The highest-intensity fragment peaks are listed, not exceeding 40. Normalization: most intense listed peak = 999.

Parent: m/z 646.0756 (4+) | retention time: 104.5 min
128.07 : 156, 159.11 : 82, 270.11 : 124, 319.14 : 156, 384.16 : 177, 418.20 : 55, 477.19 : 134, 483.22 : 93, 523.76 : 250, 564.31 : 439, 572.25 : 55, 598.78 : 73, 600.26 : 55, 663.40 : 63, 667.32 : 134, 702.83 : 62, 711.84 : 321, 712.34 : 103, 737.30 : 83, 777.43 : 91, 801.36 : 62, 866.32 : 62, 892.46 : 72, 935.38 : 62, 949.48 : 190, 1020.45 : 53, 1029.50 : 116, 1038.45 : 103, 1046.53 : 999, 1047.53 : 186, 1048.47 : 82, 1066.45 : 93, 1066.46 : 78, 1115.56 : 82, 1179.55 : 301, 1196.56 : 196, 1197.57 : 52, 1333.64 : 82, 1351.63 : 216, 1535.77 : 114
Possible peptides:
* C[Carbamidomethyl]VLIGYQVLLLSDPNPAS[Phospho]DWLK (toss-up)
* C[Carbamidomethyl]VLIGYQVLLLS[Phospho]DPNPASDWLK (long shot)
Peak identities for the first candidate:
1046.53,b9
711.84,y12^2+
523.76,b9^2+
1047.53,b9 isotope
1029.50,b9-NH3
1535.77,y13
777.43,b14-H2O^2+
159.11,imm(W)
892.46,b16^2+
702.83,y12-H2O^2+
1020.45,y17^2+

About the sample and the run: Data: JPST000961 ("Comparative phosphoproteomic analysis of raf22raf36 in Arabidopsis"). The sample originates from Arabidopsis thaliana. Proteins were digested with trypsin. MS used: TripleTOF 5600. Fragment masses are of low resolution, good to about 0.5 m/z.